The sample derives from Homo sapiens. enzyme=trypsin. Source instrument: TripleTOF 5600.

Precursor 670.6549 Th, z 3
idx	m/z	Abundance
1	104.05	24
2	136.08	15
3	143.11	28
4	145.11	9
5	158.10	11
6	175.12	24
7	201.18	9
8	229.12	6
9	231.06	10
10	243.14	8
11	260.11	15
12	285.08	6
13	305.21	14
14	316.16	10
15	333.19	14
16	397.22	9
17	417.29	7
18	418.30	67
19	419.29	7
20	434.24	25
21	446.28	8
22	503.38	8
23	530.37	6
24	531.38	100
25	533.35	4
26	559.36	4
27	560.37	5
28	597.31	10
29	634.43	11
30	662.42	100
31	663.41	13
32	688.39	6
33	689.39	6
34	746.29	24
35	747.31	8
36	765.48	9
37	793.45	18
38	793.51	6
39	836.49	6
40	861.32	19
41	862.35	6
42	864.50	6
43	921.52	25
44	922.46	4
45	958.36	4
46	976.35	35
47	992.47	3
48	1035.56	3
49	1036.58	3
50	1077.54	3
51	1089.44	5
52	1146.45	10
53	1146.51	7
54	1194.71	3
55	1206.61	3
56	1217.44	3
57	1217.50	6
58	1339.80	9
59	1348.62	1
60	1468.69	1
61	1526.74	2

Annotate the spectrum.
y1 (175.12); y3 (333.19); y4 (434.24); y5 (597.31); y6 (746.29); y7 (861.32); y8 (976.35); y9 (1089.44); y10 (1146.45); y11 (1217.50); b1 (418.30); b2 (531.38); b3 (662.42); b4 (793.45); b5 (864.50); b6 (921.52); y3-NH3 (316.16); a2 (503.38); a3 (634.43); immonium M (104.05); immonium Y (136.08); cleaved tag (305.21)

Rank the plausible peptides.
[iTRAQ8plex]-LLMMAGIDDC[Methylthio]YTSAR (99%)

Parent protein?
Small ribosomal subunit protein uS5 (RPS2, P15880), residues 213 to 227.

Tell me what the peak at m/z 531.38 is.
m/z 531.38 is b2: the first 2 residues (LL), charge 1+.

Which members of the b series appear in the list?
b1, b2, b3, b4, b5 and b6.